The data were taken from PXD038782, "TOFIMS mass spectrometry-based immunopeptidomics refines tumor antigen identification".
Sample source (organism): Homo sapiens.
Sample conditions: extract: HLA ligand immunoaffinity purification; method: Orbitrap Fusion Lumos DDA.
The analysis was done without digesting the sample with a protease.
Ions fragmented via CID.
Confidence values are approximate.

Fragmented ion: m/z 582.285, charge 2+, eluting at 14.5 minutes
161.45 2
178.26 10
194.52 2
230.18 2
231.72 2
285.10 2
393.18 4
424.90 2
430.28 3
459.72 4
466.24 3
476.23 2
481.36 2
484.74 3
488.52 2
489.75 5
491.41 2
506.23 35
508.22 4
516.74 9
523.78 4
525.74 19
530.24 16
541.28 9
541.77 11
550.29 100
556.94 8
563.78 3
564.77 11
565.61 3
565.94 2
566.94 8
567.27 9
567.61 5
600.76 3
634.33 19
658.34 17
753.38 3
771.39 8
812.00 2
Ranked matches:
#1 RYADKHM[+15.9949]NI - 99%
Calculated mass: 1162.5553 Da | Intensity explained: 62% | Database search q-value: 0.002 | Protein's organism: Homo sapiens | Order not fixed by the main ion series: R1-D4
Peak labels: 393.18 = y3, 530.24 = y4, 658.34 = y5, 506.23 = b4, 634.33 = b5, 771.39 = b6, 459.72 = b7 2+, 516.74 = b8 2+, 466.24 = y4-CH4SO, 753.38 = b6-H2O, 508.22 = b8-NH3 2+, 550.29 = precursor-CH4SO 2+